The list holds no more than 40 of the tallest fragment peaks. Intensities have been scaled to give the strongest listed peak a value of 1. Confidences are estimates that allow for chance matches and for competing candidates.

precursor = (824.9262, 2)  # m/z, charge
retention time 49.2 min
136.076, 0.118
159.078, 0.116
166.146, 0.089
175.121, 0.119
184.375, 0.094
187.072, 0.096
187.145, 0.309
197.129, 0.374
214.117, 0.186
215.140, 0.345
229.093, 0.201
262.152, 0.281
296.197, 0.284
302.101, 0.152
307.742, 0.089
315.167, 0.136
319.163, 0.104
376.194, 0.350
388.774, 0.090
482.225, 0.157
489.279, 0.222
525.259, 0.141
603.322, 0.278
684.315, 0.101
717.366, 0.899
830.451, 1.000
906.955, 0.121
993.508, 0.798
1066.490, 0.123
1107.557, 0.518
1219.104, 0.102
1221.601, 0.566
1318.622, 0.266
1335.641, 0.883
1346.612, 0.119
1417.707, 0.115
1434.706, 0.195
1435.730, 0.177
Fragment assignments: 175.121 is y1 | 262.152 is y2 | 376.194 is y3 | 489.279 is y4 | 603.322 is y5 | 717.366 is y6 | 830.451 is y7 | 993.508 is y8 | 1107.557 is y9 | 1221.601 is y10 | 1335.641 is y11 | 1434.706 is y12 | 215.140 is b2 | 1318.622 is y11-NH3 | 197.129 is b2-H2O | 296.197 is b3-H2O | 187.145 is a2 | 214.117 is int(VN) | 229.093 is int(NN) | 315.167 is int(TVN) | 136.076 is imm. Y
Sequence: ITVNNNYLNNLNSR, probability 0.99
Modified residues: none; Elemental formula: C69H113N23O24; Theoretical neutral mass: 1647.8329 Da; Error: +3.0 ppm; Share of listed intensity explained: 81%; Backbone bonds with an ion: 12 of 13; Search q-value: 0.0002; Species: Aspergillus oryzae

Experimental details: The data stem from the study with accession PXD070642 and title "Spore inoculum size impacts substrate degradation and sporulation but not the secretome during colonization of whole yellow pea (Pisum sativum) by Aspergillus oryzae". Organisms in this study: Lathyrus oleraceus and Aspergillus oryzae RIB40. Sample conditions: material: aqueous extract of colonized pea; time: 7 days; medium: whole yellow pea (solid-state fermentation). Proteolysis: trypsin. Data acquired on Orbitrap Exploris 480.